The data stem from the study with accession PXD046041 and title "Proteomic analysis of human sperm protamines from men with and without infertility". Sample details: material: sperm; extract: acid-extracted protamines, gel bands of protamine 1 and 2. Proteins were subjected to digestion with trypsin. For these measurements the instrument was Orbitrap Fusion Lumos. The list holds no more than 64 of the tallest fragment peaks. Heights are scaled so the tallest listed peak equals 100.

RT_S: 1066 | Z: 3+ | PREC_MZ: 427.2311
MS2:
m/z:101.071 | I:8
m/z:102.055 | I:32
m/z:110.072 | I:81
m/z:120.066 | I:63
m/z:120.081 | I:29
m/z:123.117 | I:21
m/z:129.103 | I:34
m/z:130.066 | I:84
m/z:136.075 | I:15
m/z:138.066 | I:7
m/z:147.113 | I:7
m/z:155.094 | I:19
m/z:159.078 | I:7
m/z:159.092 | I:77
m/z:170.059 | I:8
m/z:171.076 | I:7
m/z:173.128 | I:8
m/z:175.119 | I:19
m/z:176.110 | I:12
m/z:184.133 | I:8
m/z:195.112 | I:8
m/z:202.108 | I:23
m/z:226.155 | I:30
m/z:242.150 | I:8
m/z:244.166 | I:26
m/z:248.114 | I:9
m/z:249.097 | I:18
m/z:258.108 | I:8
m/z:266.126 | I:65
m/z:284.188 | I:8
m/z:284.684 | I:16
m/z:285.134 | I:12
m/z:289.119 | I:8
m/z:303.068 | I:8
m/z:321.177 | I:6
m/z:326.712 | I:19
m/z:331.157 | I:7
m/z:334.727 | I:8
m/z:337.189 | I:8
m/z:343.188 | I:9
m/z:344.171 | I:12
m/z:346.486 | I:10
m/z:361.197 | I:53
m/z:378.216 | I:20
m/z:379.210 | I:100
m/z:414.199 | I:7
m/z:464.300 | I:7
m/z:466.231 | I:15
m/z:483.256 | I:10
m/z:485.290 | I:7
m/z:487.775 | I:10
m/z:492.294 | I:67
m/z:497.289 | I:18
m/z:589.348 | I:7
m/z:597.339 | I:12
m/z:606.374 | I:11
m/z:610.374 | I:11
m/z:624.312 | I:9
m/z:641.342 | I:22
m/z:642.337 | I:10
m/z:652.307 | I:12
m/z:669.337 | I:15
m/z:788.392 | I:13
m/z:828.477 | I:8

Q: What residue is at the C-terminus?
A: Threonine [T].

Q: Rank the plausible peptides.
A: {"HQILPKEQWT": "almost certain"}

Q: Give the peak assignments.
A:
  101.071 Q immonium
  102.055 y1-H2O+
  110.072 H immonium
  120.066 y1+
  159.092 W immonium
  226.155 int. PK
  242.150 int. QI
  248.114 b2-H2O+
  249.097 b2-NH3+
  258.108 int. EQ
  266.126 b2+
  361.197 b3-H2O+
  379.210 b3+
  464.300 a4+
  483.256 int. PKEQ
  487.775 b8++
  492.294 b4+
  589.348 b5+
  669.337 int. PKEQW
  788.392 y6+
  828.477 b7-H2O+

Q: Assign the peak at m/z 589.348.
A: Identity of m/z 589.348: b5+ - the first 5 residues (HQILP), charge 1+.

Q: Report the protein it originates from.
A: Cytochrome b-c1 complex subunit 7 (UQCRB, P14927), residues 73 to 82.

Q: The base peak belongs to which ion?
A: mz=379.210; ion=b3+; description=the first 3 residues (HQI), charge 1+